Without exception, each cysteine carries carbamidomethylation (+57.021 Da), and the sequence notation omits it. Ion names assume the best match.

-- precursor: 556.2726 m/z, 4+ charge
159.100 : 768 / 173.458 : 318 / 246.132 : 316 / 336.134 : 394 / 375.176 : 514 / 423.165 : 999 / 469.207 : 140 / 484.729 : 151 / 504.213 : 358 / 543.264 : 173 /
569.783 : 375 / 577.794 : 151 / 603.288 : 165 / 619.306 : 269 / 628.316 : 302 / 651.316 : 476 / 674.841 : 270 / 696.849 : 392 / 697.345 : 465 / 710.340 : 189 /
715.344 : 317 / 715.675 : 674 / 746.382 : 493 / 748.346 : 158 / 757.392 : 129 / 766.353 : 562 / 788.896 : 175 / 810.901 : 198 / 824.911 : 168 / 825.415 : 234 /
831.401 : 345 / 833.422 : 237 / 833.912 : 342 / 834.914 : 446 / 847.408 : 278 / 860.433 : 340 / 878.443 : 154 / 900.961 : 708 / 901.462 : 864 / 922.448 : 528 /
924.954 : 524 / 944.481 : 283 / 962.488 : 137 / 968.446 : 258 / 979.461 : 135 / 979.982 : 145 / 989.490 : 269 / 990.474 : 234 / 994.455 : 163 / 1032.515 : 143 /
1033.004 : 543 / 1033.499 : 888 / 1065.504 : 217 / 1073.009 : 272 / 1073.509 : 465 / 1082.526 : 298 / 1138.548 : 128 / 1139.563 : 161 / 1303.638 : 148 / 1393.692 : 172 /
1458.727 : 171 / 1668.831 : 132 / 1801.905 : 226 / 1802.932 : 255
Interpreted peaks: 159.100 [z1] | 246.132 [z2] | 336.134 [c3] | 375.176 [z3] | 423.165 [c4] | 484.729 [z8 2+] | 504.213 [z4] | 543.264 [c9 2+] | 569.783 [z10 2+] | 603.288 [z5] | 619.306 [y5] | 628.316 [c11 2+] | 651.316 [z11 2+] | 696.849 [c12 2+] | 697.345 [c12 2+ M+1] | 746.382 [c13 2+] | 748.346 [y6] | 766.353 [c7] | 810.901 [c14 2+] | 831.401 [z7] | 860.433 [c15 2+] | 900.961 [z15 2+] | 901.462 [z15 2+ M+1] | 922.448 [c8] | 924.954 [c16 2+] | 944.481 [z16 2+] | 968.446 [z8] | 989.490 [c17 2+] | 1033.004 [c18 2+] | 1033.499 [c18 2+ M+1] | 1138.548 [z10] | 1139.563 [z10+H] | 1458.727 [z12+H]
Candidate: GTCSFPVRYLGHVEVEESR
Est. probability: 99%
Backbone bonds with an ion: 13 of 18
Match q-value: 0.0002
From protein: Numb-like protein (Numbl, O08919)
Species: Mus musculus
Residues whose order the peaks leave open: G1-C3, F5-V7, L10-G11

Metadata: Source organism: Mus musculus. The sample: run type: fraction series; strain: C57BL/6; material: hippocampus; extract: synaptosome fraction; treatment: DSSO cross-linking; fraction: SCX fraction 19. enzyme=trypsin. MS/MS on LTQ Orbitrap Elite, fragmentation by ETD.